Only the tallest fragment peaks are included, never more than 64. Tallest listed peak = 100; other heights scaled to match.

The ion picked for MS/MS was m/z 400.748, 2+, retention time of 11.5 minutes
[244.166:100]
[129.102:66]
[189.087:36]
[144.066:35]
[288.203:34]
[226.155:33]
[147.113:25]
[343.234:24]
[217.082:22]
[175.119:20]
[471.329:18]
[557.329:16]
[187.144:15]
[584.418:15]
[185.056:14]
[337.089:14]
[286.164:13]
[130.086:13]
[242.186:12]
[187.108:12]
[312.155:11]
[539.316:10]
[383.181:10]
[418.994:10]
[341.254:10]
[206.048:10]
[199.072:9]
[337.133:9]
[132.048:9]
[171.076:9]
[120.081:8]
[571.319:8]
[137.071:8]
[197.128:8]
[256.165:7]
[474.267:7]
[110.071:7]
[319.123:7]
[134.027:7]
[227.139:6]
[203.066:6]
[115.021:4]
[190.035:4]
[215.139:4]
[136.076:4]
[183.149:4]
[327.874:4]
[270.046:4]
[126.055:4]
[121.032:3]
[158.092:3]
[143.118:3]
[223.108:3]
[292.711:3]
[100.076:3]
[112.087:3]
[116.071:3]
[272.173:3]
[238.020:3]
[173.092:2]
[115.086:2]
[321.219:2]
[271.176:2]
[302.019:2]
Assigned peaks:
y1	147.11
y2	244.17
y3	343.23
y4	471.33
y5	584.42
y5²⁺	292.71
b2	217.08
b5	557.33
y1-H2O	129.10
y1-NH3	130.09
y2-H2O	226.16
y2-NH3	227.14
b2-H2O	199.07
b3-H2O	312.16
b5-H2O	539.32
a2	189.09
internal-IKV	341.25
Peptide: DTIKVPK
ID confidence: secure
Elemental formula: C36H65N9O11 | Calculated monoisotopic mass: 799.4804 Da | Share of listed intensity explained: 53% | Backbone bonds with an ion: 5 of 6 | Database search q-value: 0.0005 | Source protein: Exo-beta-1,3-glucanase Exg0 (AFUA_1G14450, E9R226) | Position in protein: 625-631 | Observed mass: 799.481 Da | Peptide ends: one end was not made by the enzyme | Order not fixed by the main ion series: D1-T2

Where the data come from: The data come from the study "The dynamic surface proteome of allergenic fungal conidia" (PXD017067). Proteins were cut into peptides with trypsin. What were the spectra measured on? Q Exactive.